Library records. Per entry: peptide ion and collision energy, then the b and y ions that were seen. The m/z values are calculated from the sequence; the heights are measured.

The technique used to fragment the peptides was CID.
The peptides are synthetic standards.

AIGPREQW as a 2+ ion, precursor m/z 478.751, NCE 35
• (185.128 : 17) <b2>
• (205.097 : 17) <y1>
• (242.150 : 5) <b3>
• (333.156 : 2) <y2>
• (358.180 : 3) <y5^2>
• (376.706 : 4) <b7^2>
• (386.690 : 100) <y6^2>
• (443.233 : 6) <y7^2>
• (462.198 : 3) <y3>
• (495.304 : 2) <b5>
• (624.346 : 5) <b6>
• (715.352 : 11) <y5>
• (752.405 : 32) <b7>
• (772.374 : 83) <y6>

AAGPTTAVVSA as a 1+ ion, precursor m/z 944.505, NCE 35
• (398.203 : 1) <b5>
• (499.251 : 3) <b6>
• (547.309 : 2) <y6>
• (570.288 : 9) <b7>
• (669.357 : 45) <b8>
• (745.409 : 3) <y8>
• (768.425 : 100) <b9>
• (802.430 : 11) <y9>
• (855.457 : 28) <b10>

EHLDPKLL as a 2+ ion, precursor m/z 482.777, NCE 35
• (245.186 : 9) <y2>
• (267.109 : 14) <b2>
• (360.687 : 2) <b6^2>
• (373.281 : 2) <y3>
• (380.193 : 8) <b3>
• (417.229 : 18) <b7^2>
• (418.255 : 14) <y7^2>
• (470.334 : 100) <y4>
• (495.220 : 46) <b4>
• (585.361 : 13) <y5>
• (698.445 : 20) <y6>
• (720.367 : 10) <b6>
• (833.452 : 4) <b7>

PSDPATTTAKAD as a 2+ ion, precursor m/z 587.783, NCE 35
• (185.092 : 6) <b2>
• (205.082 : 10) <y2>
• (300.119 : 48) <b3>
• (333.177 : 19) <y3>
• (354.182 : 5) <y7^2>
• (397.172 : 5) <b4>
• (404.214 : 17) <y4>
• (438.227 : 29) <y9^2>
• (468.209 : 25) <b5>
• (485.746 : 13) <b10^2>
• (495.741 : 22) <y10^2>
• (505.262 : 33) <y5>
• (521.264 : 100) <b11^2>
• (539.257 : 19) <y11^2>
• (569.257 : 94) <b6>
• (606.309 : 24) <y6>
• (670.304 : 22) <b7>
• (707.357 : 30) <y7>
• (771.352 : 24) <b8>
• (778.394 : 14) <y8>
• (842.389 : 46) <b9>
• (875.447 : 71) <y9>
• (970.484 : 32) <b10>
• (990.474 : 16) <y10>
• (1041.521 : 3) <b11>
• (1077.506 : 6) <y11>

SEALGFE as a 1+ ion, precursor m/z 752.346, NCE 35
• (217.082 : 2) <b2>
• (288.119 : 16) <b3>
• (295.129 : 5) <y2>
• (352.150 : 6) <y3>
• (401.203 : 17) <b4>
• (458.225 : 16) <b5>
• (465.234 : 29) <y4>
• (536.271 : 30) <y5>
• (605.293 : 100) <b6>

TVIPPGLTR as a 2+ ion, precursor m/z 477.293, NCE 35
• (201.123 : 36) <b2>
• (272.166 : 2) <y5^2>
• (314.207 : 37) <b3>
• (320.692 : 78) <y6^2>
• (377.235 : 64) <y7^2>
• (543.325 : 6) <y5>
• (640.378 : 100) <y6>
• (753.462 : 38) <y7>

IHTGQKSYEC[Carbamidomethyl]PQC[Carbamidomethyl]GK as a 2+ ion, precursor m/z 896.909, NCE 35
• (251.150 : 4) <b2>
• (352.198 : 13) <b3>
• (364.165 : 29) <y3>
• (409.219 : 3) <b4>
• (439.678 : 4) <y7^2>
• (492.223 : 5) <y4>
• (521.210 : 3) <y8^2>
• (537.278 : 12) <b5>
• (564.726 : 3) <y9^2>
• (589.276 : 56) <y5>
• (602.774 : 8) <b10^2>
• (628.774 : 8) <y10^2>
• (651.301 : 14) <b11^2>
• (665.373 : 26) <b6>
• (692.803 : 4) <y11^2>
• (715.330 : 13) <b12^2>
• (721.314 : 6) <y12^2>
• (749.307 : 55) <y6>
• (752.405 : 6) <b7>
• (771.837 : 70) <y13^2>
• (795.345 : 23) <b13^2>
• (823.856 : 22) <b14^2>
• (840.367 : 25) <y14^2>
• (878.349 : 100) <y7>
• (915.468 : 6) <b8>
• (1041.413 : 25) <y8>
• (1044.511 : 38) <b9>
• (1128.445 : 60) <y9>
• (1204.542 : 57) <b10>
• (1256.540 : 27) <y10>
• (1384.598 : 6) <y11>
• (1429.653 : 23) <b12>
• (1441.620 : 40) <y12>
• (1542.667 : 31) <y13>
• (1589.683 : 3) <b13>

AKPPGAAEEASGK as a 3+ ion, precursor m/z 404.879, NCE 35
• (200.139 : 28) <b2>
• (204.134 : 6) <y2>
• (261.655 : 5) <b6^2>
• (291.166 : 11) <y3>
• (297.192 : 27) <b3>
• (310.648 : 8) <y6^2>
• (346.167 : 34) <y7^2>
• (362.203 : 47) <y4>
• (381.685 : 5) <y8^2>
• (394.245 : 4) <b4>
• (426.217 : 12) <b9^2>
• (451.266 : 4) <b5>
• (458.722 : 2) <y10^2>
• (461.735 : 3) <b10^2>
• (491.246 : 39) <y5>
• (505.251 : 8) <b11^2>
• (507.249 : 100) <y11^2>
• (522.303 : 24) <b6>
• (533.762 : 1) <b12^2>
• (571.296 : 6) <y12^2>
• (593.341 : 10) <b7>
• (620.289 : 36) <y6>
• (691.326 : 7) <y7>
• (722.383 : 2) <b8>

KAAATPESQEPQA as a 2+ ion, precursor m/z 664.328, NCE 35
• (200.139 : 1) <b2>
• (218.114 : 4) <y2>
• (271.176 : 2) <b3>
• (315.166 : 53) <y3>
• (342.214 : 6) <b4>
• (443.261 : 30) <b5>
• (444.209 : 9) <y4>
• (507.249 : 9) <b10^2>
• (540.314 : 4) <b6>
• (555.775 : 13) <b11^2>
• (572.267 : 10) <y5>
• (619.804 : 96) <b12^2>
• (669.357 : 3) <b7>
• (756.389 : 4) <b8>
• (788.342 : 3) <y7>
• (884.447 : 15) <b9>
• (885.395 : 50) <y8>
• (986.443 : 9) <y9>
• (1013.490 : 100) <b10>
• (1057.480 : 3) <y10>
• (1110.543 : 4) <b11>
• (1128.517 : 3) <y11>
• (1199.554 : 14) <y12>

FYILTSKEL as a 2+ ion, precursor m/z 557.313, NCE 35
• (261.145 : 10) <y2>
• (311.139 : 66) <b2>
• (389.239 : 10) <y3>
• (402.247 : 5) <y7^2>
• (424.223 : 47) <b3>
• (427.245 : 5) <b7^2>
• (476.271 : 26) <y4>
• (483.779 : 15) <y8^2>
• (491.766 : 100) <b8^2>
• (537.307 : 24) <b4>
• (577.319 : 53) <y5>
• (638.355 : 11) <b5>
• (690.403 : 61) <y6>
• (725.387 : 10) <b6>
• (803.487 : 74) <y7>
• (853.482 : 23) <b7>
• (966.551 : 3) <y8>
• (982.524 : 58) <b8>

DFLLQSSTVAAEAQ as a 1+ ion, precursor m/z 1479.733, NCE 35
• (489.230 : 3) <y5>
• (588.299 : 4) <y6>
• (617.329 : 4) <b5>
• (689.346 : 5) <y7>
• (704.361 : 8) <b6>
• (776.378 : 5) <y8>
• (791.393 : 3) <b7>
• (863.411 : 11) <y9>
• (892.441 : 7) <b8>
• (991.469 : 63) <y10>
• (1062.547 : 42) <b10>
• (1104.553 : 8) <y11>
• (1133.584 : 57) <b11>
• (1217.637 : 5) <y12>
• (1262.626 : 93) <b12>
• (1333.663 : 100) <b13>
• (1364.706 : 1) <y13>

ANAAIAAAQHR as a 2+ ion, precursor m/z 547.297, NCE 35
• (175.119 : 11) <y1>
• (186.087 : 6) <b2>
• (257.124 : 19) <b3>
• (312.178 : 12) <y2>
• (328.162 : 22) <b4>
• (383.720 : 5) <y7^2>
• (419.238 : 15) <y8^2>
• (440.236 : 15) <y3>
• (441.246 : 16) <b5>
• (454.757 : 25) <y9^2>
• (460.241 : 2) <b10^2>
• (511.274 : 33) <y4>
• (512.283 : 11) <b6>
• (582.311 : 44) <y5>
• (583.320 : 16) <b7>
• (653.348 : 100) <y6>
• (654.357 : 28) <b8>
• (766.432 : 42) <y7>
• (782.416 : 3) <b9>
• (837.469 : 11) <y8>
• (908.506 : 4) <y9>
• (919.474 : 7) <b10>

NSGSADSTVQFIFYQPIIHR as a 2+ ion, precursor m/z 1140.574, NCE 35
• (425.262 : 7) <y3>
• (532.200 : 4) <b6>
• (538.346 : 2) <y4>
• (619.232 : 3) <b7>
• (635.399 : 65) <y5>
• (667.374 : 2) <y10^2>
• (720.279 : 2) <b8>
• (731.404 : 3) <y11^2>
• (763.457 : 39) <y6>
• (780.938 : 3) <y12^2>
• (819.348 : 7) <b9>
• (831.462 : 3) <y13^2>
• (874.978 : 22) <y14^2>
• (926.521 : 47) <y7>
• (932.491 : 7) <y15^2>
• (947.406 : 6) <b10>
• (968.010 : 7) <y16^2>
• (1011.526 : 7) <y17^2>
• (1040.036 : 10) <y18^2>
• (1053.518 : 3) <b19^2>
• (1073.589 : 100) <y8>
• (1083.553 : 20) <y19^2>
• (1094.475 : 15) <b11>
• (1186.673 : 46) <y9>
• (1207.559 : 12) <b12>
• (1333.742 : 39) <y10>
• (1354.627 : 8) <b13>
• (1461.800 : 45) <y11>
• (1517.691 : 7) <b14>
• (1560.869 : 13) <y12>
• (1645.749 : 13) <b15>
• (1661.916 : 6) <y13>
• (1748.948 : 10) <y14>
• (1855.886 : 3) <b17>
• (1863.975 : 3) <y15>
• (1968.970 : 4) <b18>